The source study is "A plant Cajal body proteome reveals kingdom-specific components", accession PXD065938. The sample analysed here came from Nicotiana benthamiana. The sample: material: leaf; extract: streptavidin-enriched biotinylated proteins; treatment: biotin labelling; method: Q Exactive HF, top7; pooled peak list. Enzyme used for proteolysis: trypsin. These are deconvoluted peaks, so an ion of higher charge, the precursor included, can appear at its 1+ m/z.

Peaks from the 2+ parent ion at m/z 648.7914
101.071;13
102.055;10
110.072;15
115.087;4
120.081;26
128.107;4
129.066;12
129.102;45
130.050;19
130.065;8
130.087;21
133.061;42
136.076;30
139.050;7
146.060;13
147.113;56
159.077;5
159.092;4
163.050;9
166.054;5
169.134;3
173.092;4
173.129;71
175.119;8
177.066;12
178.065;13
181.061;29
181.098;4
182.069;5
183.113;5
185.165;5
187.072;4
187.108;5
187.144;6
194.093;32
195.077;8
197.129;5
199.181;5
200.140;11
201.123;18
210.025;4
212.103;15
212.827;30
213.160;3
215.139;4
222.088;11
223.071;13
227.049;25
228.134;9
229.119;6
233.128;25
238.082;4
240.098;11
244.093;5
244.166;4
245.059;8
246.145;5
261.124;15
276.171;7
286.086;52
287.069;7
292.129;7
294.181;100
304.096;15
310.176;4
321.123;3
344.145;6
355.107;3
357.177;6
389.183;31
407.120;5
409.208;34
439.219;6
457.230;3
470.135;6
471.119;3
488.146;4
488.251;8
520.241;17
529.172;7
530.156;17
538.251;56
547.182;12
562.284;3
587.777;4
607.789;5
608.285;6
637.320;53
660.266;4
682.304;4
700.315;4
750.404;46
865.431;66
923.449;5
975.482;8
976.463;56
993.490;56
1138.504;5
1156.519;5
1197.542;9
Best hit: [Acetyl]-NM[Oxidation]QDLVEDFK
Confidence: moderate
Competing matches: none
Annotated peaks: {"imm Q": 101.071, "imm E": 102.055, "imm F": 120.081, "a1": 129.066, "y1-H2O": 129.102, "y1-NH3": 130.087, "y1": 147.113, "internal LV-CO": 185.165, "internal DL-CO": 201.123, "internal LV": 213.160, "internal DL": 229.119, "b2-CH4SO": 240.098, "internal QD": 244.093, "y2-H2O": 276.171, "b2-H2O": 286.086, "b2-NH3": 287.069, "y2": 294.181, "b2": 304.096, "internal VED": 344.145, "internal QDL": 357.177, "y3": 409.208, "internal DLVE": 457.230, "y4-H2O": 520.241, "b4-H2O": 529.172, "b4-NH3": 530.156, "y4": 538.251, "b4": 547.182, "y5": 637.320, "b5": 660.266, "y6": 750.404, "y7": 865.431, "y8-H2O": 975.482, "y8-NH3": 976.463, "y8": 993.490}